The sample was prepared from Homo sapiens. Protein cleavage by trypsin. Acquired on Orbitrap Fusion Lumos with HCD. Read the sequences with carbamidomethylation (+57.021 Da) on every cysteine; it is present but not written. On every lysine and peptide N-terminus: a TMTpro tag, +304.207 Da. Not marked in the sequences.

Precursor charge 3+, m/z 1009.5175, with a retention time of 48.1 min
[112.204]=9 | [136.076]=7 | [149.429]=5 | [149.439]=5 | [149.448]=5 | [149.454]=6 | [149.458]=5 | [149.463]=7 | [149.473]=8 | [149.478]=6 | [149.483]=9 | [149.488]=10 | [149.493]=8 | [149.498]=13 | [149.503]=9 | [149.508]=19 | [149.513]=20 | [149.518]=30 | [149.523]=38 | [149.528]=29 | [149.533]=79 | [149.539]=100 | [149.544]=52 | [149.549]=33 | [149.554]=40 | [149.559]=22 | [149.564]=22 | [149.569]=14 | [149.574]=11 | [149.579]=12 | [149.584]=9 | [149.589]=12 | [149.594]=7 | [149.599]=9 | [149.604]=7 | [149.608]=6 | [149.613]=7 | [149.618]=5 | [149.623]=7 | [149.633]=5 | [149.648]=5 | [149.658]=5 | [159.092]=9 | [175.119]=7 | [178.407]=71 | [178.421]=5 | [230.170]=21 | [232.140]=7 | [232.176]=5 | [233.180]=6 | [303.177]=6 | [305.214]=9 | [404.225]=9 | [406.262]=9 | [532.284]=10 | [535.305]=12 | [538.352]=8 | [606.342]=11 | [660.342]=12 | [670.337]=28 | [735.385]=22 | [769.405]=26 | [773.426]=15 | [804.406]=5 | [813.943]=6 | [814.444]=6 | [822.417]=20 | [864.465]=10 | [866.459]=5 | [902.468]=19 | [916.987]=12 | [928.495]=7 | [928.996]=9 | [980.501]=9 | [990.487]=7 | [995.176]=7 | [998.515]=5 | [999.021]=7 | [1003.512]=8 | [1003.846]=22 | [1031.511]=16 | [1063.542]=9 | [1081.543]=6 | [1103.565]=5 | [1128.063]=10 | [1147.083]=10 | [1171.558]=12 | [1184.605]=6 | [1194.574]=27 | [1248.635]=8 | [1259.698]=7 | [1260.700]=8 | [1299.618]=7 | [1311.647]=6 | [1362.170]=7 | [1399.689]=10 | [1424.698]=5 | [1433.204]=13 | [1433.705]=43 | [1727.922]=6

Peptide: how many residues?
Peptide length = 20 residues.

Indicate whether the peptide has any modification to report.
The answer is no.

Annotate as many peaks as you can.
imm Y (136.076), imm W (159.092), y(1)+ (175.119), y(2)+ (232.140), y(3)+ (303.177), intact tag (305.214), y(4)+ (404.225), b(1)+ (406.262), y(5)+ (532.284), b(2)+ (535.305), b(3)+ (606.342), y(6)+ (660.342), b(4)+ (735.385), y(7)+ (773.426), b(5)-H2O+ (804.406), y(11)++ (813.943), y(11)++ isotope (814.444), b(5)+ (822.417), y(12)++ (864.465), y(8)+ (902.468), b(10)++ (916.987), y(13)++ (928.495), y(13)++ isotope (928.996), b(6)-H2O+ (990.487), b(11)++ (998.515), b(11)++ isotope (999.021), prec-H2O+++ (1003.512), prec-NH3+++ (1003.846), y(9)+ (1031.511), b(7)+ (1171.558), y(10)+ (1194.574), b(8)+ (1299.618), y(12)+ (1727.922)

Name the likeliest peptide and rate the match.
  TEAESWYQTKYEELQQTAGR (firm)
Probable second peptide in the scan: SYDVPPPPMEPDHPFYSNISK (3+), giving y(2)+ (538.352), b(3)+ (670.337), b(4)+ (769.405), b(5)+ (866.459), y(8)+ (1259.698)